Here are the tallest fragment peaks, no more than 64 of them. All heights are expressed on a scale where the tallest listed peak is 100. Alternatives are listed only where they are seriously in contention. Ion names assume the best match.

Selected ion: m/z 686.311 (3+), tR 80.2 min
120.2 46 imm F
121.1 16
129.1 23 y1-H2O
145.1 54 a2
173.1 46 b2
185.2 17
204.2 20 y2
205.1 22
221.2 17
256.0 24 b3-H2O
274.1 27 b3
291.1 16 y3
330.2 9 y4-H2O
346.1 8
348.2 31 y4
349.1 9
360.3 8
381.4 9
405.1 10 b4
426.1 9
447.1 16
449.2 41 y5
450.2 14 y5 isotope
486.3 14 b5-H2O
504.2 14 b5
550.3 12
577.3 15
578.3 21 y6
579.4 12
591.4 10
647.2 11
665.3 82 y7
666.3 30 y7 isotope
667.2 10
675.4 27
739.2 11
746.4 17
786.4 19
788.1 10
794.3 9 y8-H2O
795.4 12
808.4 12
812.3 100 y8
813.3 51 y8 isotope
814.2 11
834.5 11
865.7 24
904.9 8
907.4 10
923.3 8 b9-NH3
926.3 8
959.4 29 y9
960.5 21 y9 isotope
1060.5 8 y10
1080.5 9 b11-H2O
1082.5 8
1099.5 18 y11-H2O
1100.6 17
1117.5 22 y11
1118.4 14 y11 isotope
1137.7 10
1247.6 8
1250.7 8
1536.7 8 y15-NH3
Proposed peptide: TATMVDSSFGTFFSETGSGK, almost certain, 99%
Chemical formula: C89H133N21O33S
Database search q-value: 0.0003
Measured neutral mass: 2055.911 Da

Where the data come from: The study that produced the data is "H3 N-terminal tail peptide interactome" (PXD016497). Sample origin: Xenopus laevis. The study asks why the histone variant H3.3, and in particular its serine 31, is required for Xenopus gastrulation. Biotinylated H3.3 N-terminal tail peptides (wild type, S31A, phospho-mimic S31D) were used as baits in pull-downs from interphase or mitotic Xenopus egg extracts to identify proteins attracted or repelled by the S31 change. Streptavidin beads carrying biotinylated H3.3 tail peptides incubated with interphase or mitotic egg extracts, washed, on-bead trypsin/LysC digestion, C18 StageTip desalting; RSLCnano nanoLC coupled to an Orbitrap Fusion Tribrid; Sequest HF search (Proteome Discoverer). The sample: material: egg extract; extract: biotinylated H3.3 N-terminal tail peptide pull-down, streptavidin beads. Digestion of the proteins employed trypsin. The method of fragmentation was HCD. The fragment scans are low resolution (about ±0.5 m/z).